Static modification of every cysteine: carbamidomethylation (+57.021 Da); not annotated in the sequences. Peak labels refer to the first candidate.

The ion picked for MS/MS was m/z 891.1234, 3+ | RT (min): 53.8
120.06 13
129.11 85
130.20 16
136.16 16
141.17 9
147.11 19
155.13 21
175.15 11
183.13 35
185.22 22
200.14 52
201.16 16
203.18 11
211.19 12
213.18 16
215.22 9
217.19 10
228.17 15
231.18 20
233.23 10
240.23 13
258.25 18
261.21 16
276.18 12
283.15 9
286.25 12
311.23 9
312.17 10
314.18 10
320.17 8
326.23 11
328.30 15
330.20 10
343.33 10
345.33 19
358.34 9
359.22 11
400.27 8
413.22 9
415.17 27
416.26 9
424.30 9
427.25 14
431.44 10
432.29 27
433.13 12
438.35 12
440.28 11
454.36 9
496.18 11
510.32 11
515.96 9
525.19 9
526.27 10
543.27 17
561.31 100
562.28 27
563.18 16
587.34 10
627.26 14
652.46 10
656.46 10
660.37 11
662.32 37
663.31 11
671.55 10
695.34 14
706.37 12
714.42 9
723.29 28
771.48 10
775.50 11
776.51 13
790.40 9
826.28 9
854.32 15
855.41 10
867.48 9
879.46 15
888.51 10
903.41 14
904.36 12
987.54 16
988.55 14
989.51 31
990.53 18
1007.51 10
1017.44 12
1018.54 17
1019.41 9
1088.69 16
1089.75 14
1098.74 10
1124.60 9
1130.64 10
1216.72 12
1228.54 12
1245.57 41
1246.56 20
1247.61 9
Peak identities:
- y1-H2O+, 129.11
- immonium Y, 136.16
- y1+, 147.11
- a2+, 200.14
- b2+, 228.17
- y2+, 276.18
- y5-H2O+, 543.27
- y5+, 561.31
- y5+ iso1, 562.28
- y6+, 662.32
- y6+ iso1, 663.31
- a6+, 695.34
- b6+, 723.29
- y14++, 771.48
- y7+, 775.50
- b7+, 854.32
- b7+ iso1, 855.41
- y8+, 888.51
- y9+, 989.51
- y9+ iso1, 990.53
- b8+, 1017.44
- y10+, 1088.69
- y10+ iso1, 1089.75
- y11+, 1216.72
- b10-NH3+, 1228.54
- b10+, 1245.57
- b10+ iso1, 1246.56
Hits:
1) NIDNEHMYLDPIKVTLLTPGMEK (prob. 0.99)
Calculated monoisotopic mass: 2670.3397 Da; Backbone bonds with an ion: 15 of 22; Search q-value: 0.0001; Protein match: Inducible lysine decarboxylase (cadA, P0A9H4); Neutral mass: 2670.348 Da; Residues whose order the peaks leave open: N1-I2, D3-H6, P11-I12, P19-M21

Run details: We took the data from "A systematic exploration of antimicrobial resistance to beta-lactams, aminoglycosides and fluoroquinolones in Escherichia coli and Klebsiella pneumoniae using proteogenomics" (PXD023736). This one is from Escherichia coli. Protease for the digest: trypsin. The peptide ions were fragmented by HCD; the mass spectrometer was Orbitrap Fusion Lumos. Expect fragment mass errors of up to 0.5 m/z.